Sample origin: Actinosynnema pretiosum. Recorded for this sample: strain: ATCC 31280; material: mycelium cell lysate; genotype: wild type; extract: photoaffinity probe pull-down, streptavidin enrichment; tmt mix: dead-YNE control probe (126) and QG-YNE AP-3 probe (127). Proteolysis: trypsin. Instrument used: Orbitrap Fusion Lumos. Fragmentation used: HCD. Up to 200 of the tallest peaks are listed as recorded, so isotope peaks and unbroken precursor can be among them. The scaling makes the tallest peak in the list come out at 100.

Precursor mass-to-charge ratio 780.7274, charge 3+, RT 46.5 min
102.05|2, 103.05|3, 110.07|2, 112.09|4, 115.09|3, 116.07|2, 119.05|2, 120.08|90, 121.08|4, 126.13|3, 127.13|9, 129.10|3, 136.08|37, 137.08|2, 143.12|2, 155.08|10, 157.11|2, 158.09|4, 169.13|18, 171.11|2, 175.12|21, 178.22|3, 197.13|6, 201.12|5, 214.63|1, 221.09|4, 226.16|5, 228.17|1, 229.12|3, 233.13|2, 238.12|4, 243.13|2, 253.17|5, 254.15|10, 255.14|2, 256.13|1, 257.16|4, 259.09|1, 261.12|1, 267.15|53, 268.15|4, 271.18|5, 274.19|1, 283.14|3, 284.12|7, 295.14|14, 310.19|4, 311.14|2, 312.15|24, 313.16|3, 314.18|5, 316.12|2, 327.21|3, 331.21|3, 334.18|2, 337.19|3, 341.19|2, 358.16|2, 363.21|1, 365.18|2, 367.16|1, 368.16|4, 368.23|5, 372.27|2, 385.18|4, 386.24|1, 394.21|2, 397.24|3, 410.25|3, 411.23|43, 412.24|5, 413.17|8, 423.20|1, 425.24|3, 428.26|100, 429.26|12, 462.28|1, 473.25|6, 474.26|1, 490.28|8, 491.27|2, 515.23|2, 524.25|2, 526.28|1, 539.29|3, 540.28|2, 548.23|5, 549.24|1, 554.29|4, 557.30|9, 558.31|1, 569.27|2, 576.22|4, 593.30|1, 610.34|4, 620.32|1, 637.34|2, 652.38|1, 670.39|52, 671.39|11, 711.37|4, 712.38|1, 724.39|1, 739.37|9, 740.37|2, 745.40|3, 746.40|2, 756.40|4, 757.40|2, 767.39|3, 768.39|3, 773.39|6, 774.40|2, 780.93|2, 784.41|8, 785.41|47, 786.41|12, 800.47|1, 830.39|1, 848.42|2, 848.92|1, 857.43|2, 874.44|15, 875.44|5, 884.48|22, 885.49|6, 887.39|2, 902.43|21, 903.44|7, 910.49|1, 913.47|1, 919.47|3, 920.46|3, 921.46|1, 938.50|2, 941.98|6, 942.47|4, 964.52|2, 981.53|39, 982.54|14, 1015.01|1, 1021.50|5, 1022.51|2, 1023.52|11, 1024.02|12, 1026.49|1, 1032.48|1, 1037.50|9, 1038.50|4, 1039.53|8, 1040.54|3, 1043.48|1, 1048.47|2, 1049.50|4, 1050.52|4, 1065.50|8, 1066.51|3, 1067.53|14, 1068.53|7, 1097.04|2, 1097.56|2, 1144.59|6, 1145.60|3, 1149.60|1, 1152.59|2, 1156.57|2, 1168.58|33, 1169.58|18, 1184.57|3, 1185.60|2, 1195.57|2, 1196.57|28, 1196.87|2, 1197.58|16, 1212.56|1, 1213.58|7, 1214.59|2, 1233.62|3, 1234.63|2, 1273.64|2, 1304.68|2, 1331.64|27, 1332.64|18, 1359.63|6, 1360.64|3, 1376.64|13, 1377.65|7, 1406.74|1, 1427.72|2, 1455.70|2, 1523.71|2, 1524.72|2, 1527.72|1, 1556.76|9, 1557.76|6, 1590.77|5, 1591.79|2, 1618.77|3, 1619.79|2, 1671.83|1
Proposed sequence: FFYGLRPGEEYPVDLEPGVR
Confidence: high, 99%
Modifications: none | Elemental formula: C110H158N26O31 | Monoisotopic mass: 2339.1586 Da | Explained intensity: 75% | Bond coverage: 15 of 19 | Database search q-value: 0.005 | Source protein: Pyruvate carboxylase (KCV87_26065, A0AA45R2K7) | Organism: Actinosynnema pretiosum | Neutral mass: 2339.160 Da | Termini: one end was not made by the enzyme
Explained peaks:
ion	m/z
y1	175.12
y2	274.19
y3	331.21
y4	428.26
y4²⁺	214.63
y5	557.30
y6	670.39
y7	785.41
y8	884.48
y9	981.53
y9²⁺	491.27
y10	1144.59
y11	1273.64
y14	1556.76
y16²⁺	913.47
y17²⁺	941.98
y18²⁺	1023.52
b2	295.14
b4	515.23
b6	784.41
b9	1067.53
b10	1196.57
b11	1359.63
y1-H2O	157.11
y1-NH3	158.09
y2-NH3	257.16
y3-NH3	314.18
y4-H2O	410.25
y4-NH3	411.23
y5-H2O	539.29
y5-NH3	540.28
y6-H2O	652.38
y7-NH3	768.39
y15-NH3²⁺	848.42
y18-NH3²⁺	1015.01
b6-NH3	767.39
a2	267.15
a9	1039.53
a10	1168.58
a11	1331.64
GL-CO internal	143.12
PG internal	155.08
PV-CO internal	169.13
GL internal	171.11
PV internal	197.13
DL-CO internal	201.12
YG internal	221.09
DL internal	229.12
YP-CO internal	233.13
LE internal	243.13
PGV internal	254.15
EE internal	259.09
YP internal	261.12
FY-CO internal	283.14
PGE internal	284.12
FY internal	311.14
PVD internal	312.15
GEE internal	316.12
GLR internal	327.21
YGL internal	334.18
FYG internal	368.16
PGEE internal	413.17
PVDL internal	425.24
YGLR internal	490.28
PVDLE internal	554.29
imm E	102.05
imm R-NH3	112.09
imm F	120.08
imm Y	136.08
imm F iso1	121.08
imm Y iso1	137.08
a2 iso1	268.15
PVD internal iso1	313.16
y4-NH3 iso1	412.24
y4 iso1	429.26
y6 iso1	671.39
y7 iso1	786.41
y15-NH3²⁺ iso1	848.92
y8 iso1	885.49
y9 iso1	982.54
y18²⁺ iso1	1024.02
a9 iso1	1040.54
b9 iso1	1068.53
y10 iso1	1145.60
a10 iso1	1169.58
b10 iso1	1197.58
a11 iso1	1332.64
b11 iso1	1360.64
y14 iso1	1557.76